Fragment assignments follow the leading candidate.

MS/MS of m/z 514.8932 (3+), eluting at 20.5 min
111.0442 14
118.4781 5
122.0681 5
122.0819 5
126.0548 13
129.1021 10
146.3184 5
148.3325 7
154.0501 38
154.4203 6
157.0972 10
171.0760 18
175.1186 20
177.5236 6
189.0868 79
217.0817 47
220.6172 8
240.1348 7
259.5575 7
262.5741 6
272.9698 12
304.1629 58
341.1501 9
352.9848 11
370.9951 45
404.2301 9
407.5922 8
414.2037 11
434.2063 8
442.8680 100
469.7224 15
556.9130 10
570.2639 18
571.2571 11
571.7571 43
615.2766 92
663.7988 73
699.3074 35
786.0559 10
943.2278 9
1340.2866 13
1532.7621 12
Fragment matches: y1+ 175.1186, y2+ 304.1629, y4+ 570.2639, y5+ 699.3074, y6++ 414.2037, y9++ 571.7571, y10++ 615.2766, y11++ 663.7988, y11+++ 442.8680, b2+ 217.0817, y5-H2O++ 341.1501, y7-H2O++ 469.7224, a2+ 189.0868
Suggested sequence: SEPSGEEKEHEER
Match probability: 0.99
Mods: none
Precursor error: -1.1 ppm
Explained intensity: 65%
Bonds covered: 8 of 12
Observed mass: 1541.658 Da

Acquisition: The sample was prepared from Homo sapiens. The spectra were recorded with HCD fragmentation.